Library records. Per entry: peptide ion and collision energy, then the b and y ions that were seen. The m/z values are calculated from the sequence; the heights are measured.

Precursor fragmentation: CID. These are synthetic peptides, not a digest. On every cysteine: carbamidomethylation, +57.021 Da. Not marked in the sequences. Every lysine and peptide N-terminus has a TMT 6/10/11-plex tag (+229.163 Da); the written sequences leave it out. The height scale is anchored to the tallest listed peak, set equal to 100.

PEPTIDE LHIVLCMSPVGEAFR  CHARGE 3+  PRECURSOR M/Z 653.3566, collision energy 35
[
240.660 ; intensité 1 [b2^2+],
297.202 ; intensité 12 [b3^2+],
322.187 ; intensité 4 [y2],
339.682 ; intensité 1 [y6^2+],
343.254 ; intensité 6 [b1],
346.736 ; intensité 41 [b4^2+],
388.208 ; intensité 27 [y7^2+],
393.224 ; intensité 8 [y3],
403.279 ; intensité 42 [b5^2+],
431.725 ; intensité 8 [y8^2+],
480.313 ; intensité 25 [b2],
483.294 ; intensité 96 [b6^2+],
497.245 ; intensité 5 [y9^2+],
522.267 ; intensité 9 [y4],
548.814 ; intensité 32 [b7^2+],
577.260 ; intensité 14 [y10^2+],
579.289 ; intensité 34 [y5],
592.330 ; intensité 71 [b8^2+],
593.397 ; intensité 47 [b3],
633.802 ; intensité 66 [y11^2+],
640.856 ; intensité 10 [b9^2+],
678.357 ; intensité 7 [y6],
683.336 ; intensité 5 [y12^2+],
690.391 ; intensité 17 [b10^2+],
692.466 ; intensité 36 [b4],
718.901 ; intensité 4 [b11^2+],
739.878 ; intensité 4 [y13^2+],
775.410 ; intensité 100 [y7],
783.423 ; intensité 15 [b12^2+],
805.550 ; intensité 23 [b5],
808.408 ; intensité 8 [y14^2+],
818.941 ; intensité 10 [b13^2+],
862.442 ; intensité 60 [y8],
892.475 ; intensité 18 [b14^2+],
965.580 ; intensité 5 [b6],
993.482 ; intensité 21 [y9],
1096.621 ; intensité 4 [b7],
1153.513 ; intensité 12 [y10],
1183.653 ; intensité 6 [b8],
1266.597 ; intensité 5 [y11]
]

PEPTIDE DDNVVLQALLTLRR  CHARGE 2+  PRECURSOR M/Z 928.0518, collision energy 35
[
345.197 ; intensité 8 [b1],
444.304 ; intensité 3 [y3],
460.224 ; intensité 16 [b2],
574.267 ; intensité 6 [b3],
641.422 ; intensité 2 [y11^2+],
658.436 ; intensité 6 [y5],
673.335 ; intensité 6 [b4],
698.443 ; intensité 76 [y12^2+],
755.957 ; intensité 100 [y13^2+],
771.520 ; intensité 5 [y6],
772.404 ; intensité 8 [b5],
840.996 ; intensité 18 [b13^2+],
842.557 ; intensité 6 [y7],
885.488 ; intensité 10 [b6],
970.616 ; intensité 3 [y8],
1013.547 ; intensité 3 [b7],
1083.700 ; intensité 3 [y9],
1084.584 ; intensité 5 [b8],
1182.768 ; intensité 3 [y10],
1197.668 ; intensité 3 [b9],
1310.752 ; intensité 3 [b10],
1395.879 ; intensité 11 [y12],
1411.799 ; intensité 2 [b11],
1510.906 ; intensité 6 [y13],
1680.985 ; intensité 24 [b13]
]

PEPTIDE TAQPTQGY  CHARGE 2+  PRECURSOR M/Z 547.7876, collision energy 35
[
182.081 ; intensité 6 [y1],
239.103 ; intensité 19 [y2],
331.218 ; intensité 1 [b1],
367.161 ; intensité 14 [y3],
402.255 ; intensité 5 [b2],
468.209 ; intensité 2 [y4],
530.314 ; intensité 100 [b3],
565.262 ; intensité 65 [y5],
627.366 ; intensité 1 [b4],
693.320 ; intensité 3 [y6],
728.414 ; intensité 23 [b5],
856.473 ; intensité 41 [b6],
913.494 ; intensité 10 [b7]
]